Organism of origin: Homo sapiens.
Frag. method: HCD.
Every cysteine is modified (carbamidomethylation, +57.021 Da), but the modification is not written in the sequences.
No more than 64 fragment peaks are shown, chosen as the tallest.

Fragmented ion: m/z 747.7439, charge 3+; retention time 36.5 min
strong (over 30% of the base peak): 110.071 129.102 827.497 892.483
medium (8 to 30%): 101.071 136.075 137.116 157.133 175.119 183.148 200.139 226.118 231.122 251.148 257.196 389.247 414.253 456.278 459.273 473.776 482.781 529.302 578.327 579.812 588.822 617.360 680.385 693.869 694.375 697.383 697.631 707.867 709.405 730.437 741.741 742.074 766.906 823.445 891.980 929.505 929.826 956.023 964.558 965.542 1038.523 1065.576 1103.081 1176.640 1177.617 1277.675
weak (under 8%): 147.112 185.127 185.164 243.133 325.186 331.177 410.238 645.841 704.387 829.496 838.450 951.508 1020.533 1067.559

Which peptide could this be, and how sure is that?
MAKKHLEINPDHPIVETLR
Confidence: very high

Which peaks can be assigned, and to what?
110.07 (Imm-H) | 175.12 (y1) | 200.14 (int(AK)) | 243.13 (int(LE)) | 251.15 (int(HL)) | 257.20 (int(KK)) | 325.19 (int(INP)) | 331.18 (b3) | 389.25 (y3) | 414.25 (y7^2) | 459.27 (b4) | 473.78 (y8-H2O^2) | 482.78 (y8^2) | 578.33 (b5-H2O) | 579.81 (y10-H2O^2) | 588.82 (y10^2) | 617.36 (y5) | 645.84 (y11^2) | 680.39 (y17^3) | 693.87 (y12-NH3^2) | 694.38 (y12-NH3^2+i) | 707.87 (b12^2) | 709.41 (b6) | 730.44 (y6) | 741.74 (precursor-H2O^3) | 742.07 (precursor-NH3^3) | 766.91 (y13^2) | 823.45 (y14^2) | 827.50 (y7) | 838.45 (b7) | 891.98 (y15^2) | 892.48 (y15^2+i) | 956.02 (y16^2) | 964.56 (y8) | 1065.58 (b9) | 1176.64 (y10) | 1277.68 (b11)